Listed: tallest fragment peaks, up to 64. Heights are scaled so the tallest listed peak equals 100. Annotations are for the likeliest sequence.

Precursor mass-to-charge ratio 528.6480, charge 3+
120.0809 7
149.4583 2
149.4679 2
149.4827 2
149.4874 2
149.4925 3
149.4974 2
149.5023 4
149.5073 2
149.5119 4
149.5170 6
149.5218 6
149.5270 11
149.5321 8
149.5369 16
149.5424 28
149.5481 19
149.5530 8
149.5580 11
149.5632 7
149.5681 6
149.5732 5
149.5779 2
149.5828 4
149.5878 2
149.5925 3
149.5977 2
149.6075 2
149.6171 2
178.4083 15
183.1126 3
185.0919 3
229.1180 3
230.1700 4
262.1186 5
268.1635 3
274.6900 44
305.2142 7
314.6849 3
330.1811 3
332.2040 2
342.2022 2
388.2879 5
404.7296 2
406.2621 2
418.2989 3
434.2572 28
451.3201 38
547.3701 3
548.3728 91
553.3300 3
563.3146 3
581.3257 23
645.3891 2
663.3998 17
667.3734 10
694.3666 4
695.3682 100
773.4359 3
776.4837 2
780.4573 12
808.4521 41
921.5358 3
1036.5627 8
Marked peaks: 451.3201 y1, 548.3728 y2, 274.6900 y2(2+), 663.3998 y3, 332.2040 y3(2+), 776.4837 y4, 434.2572 b1, 581.3257 b2, 695.3682 b3, 808.4521 b4, 921.5358 b5, 1036.5627 b6, 645.3891 y3-H2O, 563.3146 b2-H2O, 406.2621 a1, 553.3300 a2, 667.3734 a3, 780.4573 a4, 229.1180 int LD, 262.1186 int FN, 342.2022 int LLD, 120.0809 immonium F, 305.2142 tag ion
Candidate: (+304.21)-EFNLLDPK(+304.21), almost certain, 99%
Error: +0.4 ppm
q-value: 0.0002
From protein: MOB kinase activator 2 (MOB2, Q70IA6)
Precursor neutral mass: 1582.922 Da
Residues whose order the peaks leave open: none

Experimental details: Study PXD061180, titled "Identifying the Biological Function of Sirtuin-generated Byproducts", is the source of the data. The sample material stems from Homo sapiens. The sample: strain: HCT116; material: cell lysate; extract: soluble fraction after 48-58 °C heat gradient; multiplexed treatments: water control, O-acetyl-ADP-ribose, ADP-ribose, nicotinamide, NAD, AMP (1 mM each). The sample was digested using trypsin. MS2 spectra: HCD, acquired on Orbitrap Fusion Lumos.